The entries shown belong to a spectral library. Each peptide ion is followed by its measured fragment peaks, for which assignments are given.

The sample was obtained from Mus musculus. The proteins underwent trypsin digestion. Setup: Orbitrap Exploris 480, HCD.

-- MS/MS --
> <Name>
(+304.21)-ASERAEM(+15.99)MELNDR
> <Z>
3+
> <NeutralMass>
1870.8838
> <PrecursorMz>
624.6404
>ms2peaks
1) 158.094[7] "y1-NH3"
2) 175.120[72] "y1"
3) 374.722[5] "b4^2+"
4) 387.165[7] "y3-NH3"
5) 404.193[5] "y3"
6) 460.764[11]
7) 474.762[6] "b6^2+"
8) 517.277[16] "y4"
9) 550.290[7]
10) 574.297[8]
11) 578.968[10]
12) 592.332[8] "b3"
13) 603.308[27] "prec-CH4SO^3+"
14) 603.642[100]
15) 608.795[5]
16) 609.295[7]
17) 619.967[6]
18) 646.322[15] "y5"
19) 678.824[5]
20) 731.408[8] "b4-NH3"
21) 760.387[5]
22) 777.361[12] "y6"
23) 779.871[6]
24) 780.369[9]
25) 787.380[7]
26) 815.378[16]
27) 817.903[9]
28) 823.389[16]
29) 823.890[74]
30) 824.390[88]
31) 837.888[9]
32) 838.386[13]
33) 848.379[7]
34) 855.890[10]
35) 856.390[12]
36) 860.398[15] "y7-CH4SO"
37) 989.443[6] "y8-CH4SO"
38) 1060.480[9] "y9-CH4SO"
39) 1472.660[9]
40) 1473.658[12]
How sure: 98%

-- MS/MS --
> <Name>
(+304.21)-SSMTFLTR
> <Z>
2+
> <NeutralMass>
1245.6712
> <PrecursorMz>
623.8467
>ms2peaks
1) 120.082[25] "immonium F"
2) 158.093[10] "y1-NH3"
3) 175.120[53] "y1"
4) 230.172[22]
5) 233.182[15]
6) 259.142[17] "y2-NH3"
7) 305.216[22] "intact tag"
8) 389.253[7] "y3"
9) 418.301[12]
10) 451.323[21]
11) 479.282[8] "b2"
12) 536.322[7] "y4"
13) 548.376[13]
14) 554.851[13]
15) 558.812[8]
16) 567.326[13]
17) 579.382[11]
18) 590.351[18]
19) 610.324[10] "b3"
20) 646.911[6]
21) 650.420[15]
22) 693.362[9] "b4-H2O"
23) 711.372[28] "b4"
24) 830.446[8] "a5"
25) 855.535[14]
26) 858.441[27] "b5"
27) 858.539[7]
28) 1017.523[8]
29) 1043.620[7]
30) 1047.544[7]
31) 1068.528[12]
32) 1072.541[9]
33) 1073.544[10]
34) 1074.543[20]
35) 1084.552[16]
36) 1085.551[61]
37) 1086.550[67]
38) 1089.560[56]
39) 1090.563[68]
40) 1091.568[100]
How sure: 99%